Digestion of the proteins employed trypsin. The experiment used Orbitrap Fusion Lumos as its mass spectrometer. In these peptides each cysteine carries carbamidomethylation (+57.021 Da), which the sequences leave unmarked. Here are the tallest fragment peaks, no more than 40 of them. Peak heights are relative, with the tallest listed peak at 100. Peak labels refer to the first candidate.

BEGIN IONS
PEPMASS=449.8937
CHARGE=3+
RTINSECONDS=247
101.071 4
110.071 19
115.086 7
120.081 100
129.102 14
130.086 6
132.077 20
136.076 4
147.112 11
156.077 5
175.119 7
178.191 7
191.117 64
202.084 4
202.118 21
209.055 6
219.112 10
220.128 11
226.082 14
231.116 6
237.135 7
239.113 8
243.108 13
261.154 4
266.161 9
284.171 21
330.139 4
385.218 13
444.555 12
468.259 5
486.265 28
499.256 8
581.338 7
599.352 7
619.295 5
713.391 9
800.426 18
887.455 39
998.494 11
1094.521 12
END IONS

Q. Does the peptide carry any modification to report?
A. No.

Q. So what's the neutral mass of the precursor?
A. 1346.659 Da, calculated as (m/z − 1.00728) × 3.

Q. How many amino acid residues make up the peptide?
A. Number of residues: 12.

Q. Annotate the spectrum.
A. {"y1 +K": 147.112, "y2 +H": 284.171, "y3 +T": 385.218, "y4 +T": 486.265, "y5 +L": 599.352, "y6 +N": 713.391, "y7 +S": 800.426, "y8 +S": 887.455, "b2 +AF": 219.112, "y1-H2O": 129.102, "y1-NH3": 130.086, "y2-H2O": 266.161, "y4-H2O": 468.259, "y5-H2O": 581.338, "y9-NH3": 998.494, "y9-H2O++": 499.256, "a2": 191.117, "int TH": 239.113, "int NQ": 243.108, "int NQS": 330.139, "Imm-Q": 101.071, "Imm-H": 110.071, "Imm-F": 120.081}

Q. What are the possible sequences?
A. AFNQSSNLTTHK [firm, 99%]

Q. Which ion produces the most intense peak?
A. The ion Imm-F accounts for m/z 120.081: the immonium ion of phenylalanine.

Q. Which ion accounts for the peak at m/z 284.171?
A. The annotation at m/z 284.171 is y2, which stands for the last 2 residues (HK), charge 1+.

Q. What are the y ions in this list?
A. y1, y2, y3, y4, y5, y6, y7 and y8.